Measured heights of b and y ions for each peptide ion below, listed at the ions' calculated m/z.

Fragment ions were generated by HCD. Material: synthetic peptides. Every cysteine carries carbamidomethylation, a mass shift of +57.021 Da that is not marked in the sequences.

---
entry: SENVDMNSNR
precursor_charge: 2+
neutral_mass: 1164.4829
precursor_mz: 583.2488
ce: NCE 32
mzs: [175.12, 217.08, 331.12, 376.19, 490.24, 621.28, 736.30, 835.37, 949.42]
intensities: [21, 39, 31, 5, 16, 33, 100, 24, 41]
ion: ["y1", "b2", "b3", "y3", "y4", "y5", "y6", "y7", "y8"]

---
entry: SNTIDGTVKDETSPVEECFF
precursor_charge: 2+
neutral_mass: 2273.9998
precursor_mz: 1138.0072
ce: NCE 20
mzs: [202.08, 303.13, 313.15, 416.21, 473.19, 531.24, 602.23, 689.31, 723.34, 731.27, 788.38, 837.40, 901.92, 927.39, 981.93, 1014.42, 1031.50, 1037.47, 1055.47, 1160.54, 1261.59, 1348.62, 1487.64, 1544.74, 1673.79, 1744.77, 1802.83, 1859.80]
intensities: [3, 8, 17, 8, 38, 12, 17, 10, 3, 22, 14, 13, 21, 100, 59, 24, 24, 9, 35, 13, 25, 75, 15, 33, 18, 10, 21, 10]
ion: ["b2", "b3", "y2", "b4", "y3", "b5", "y4", "b7", "b14++", "y5", "b8", "b16++", "b17++", "y7", "b18++", "y8", "b10", "y18++", "b19++", "b11", "b12", "b13", "y12", "b15", "b16", "y15", "b17", "y16"]

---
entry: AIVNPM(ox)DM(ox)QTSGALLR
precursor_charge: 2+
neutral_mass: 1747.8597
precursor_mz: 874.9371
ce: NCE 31
mzs: [175.12, 185.13, 284.20, 288.20, 398.24, 401.29, 529.35, 616.38, 676.32, 717.43, 733.34, 845.48, 992.52, 1107.55, 1254.58, 1351.63, 1465.68]
intensities: [11, 27, 11, 6, 2, 8, 9, 12, 100, 13, 12, 12, 8, 15, 3, 21, 7]
ion: ["y1", "b2", "b3", "y2", "b4", "y3", "y5", "y6", "y12++", "y7", "y13++", "y8", "y9", "y10", "y11", "y12", "y13"]

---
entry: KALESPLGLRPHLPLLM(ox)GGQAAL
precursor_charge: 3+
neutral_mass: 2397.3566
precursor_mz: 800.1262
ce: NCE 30
mzs: [132.10, 203.14, 529.30, 650.38, 706.92, 755.45, 811.99, 868.53, 942.05, 999.07, 1063.10, 1098.62, 1135.64]
intensities: [39, 42, 16, 27, 100, 16, 57, 63, 36, 76, 43, 15, 15]
ion: ["y1", "y2", "b5", "b12++", "b13++", "b14++", "b15++", "b16++", "b17++", "b19++", "b20++", "b21++", "y22++"]

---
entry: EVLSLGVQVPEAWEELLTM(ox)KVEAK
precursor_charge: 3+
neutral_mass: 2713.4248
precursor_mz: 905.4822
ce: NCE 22
mzs: [229.12, 342.20, 429.23, 542.32, 599.34, 698.41, 895.46, 944.99, 1009.02, 1058.55, 1087.06, 1143.61, 1187.12, 1243.66]
intensities: [18, 17, 11, 7, 12, 9, 31, 19, 47, 21, 100, 27, 28, 12]
ion: ["b2", "b3", "b4", "b5", "b6", "b7", "y15++", "y16++", "y17++", "y18++", "y19++", "y20++", "y21++", "y22++"]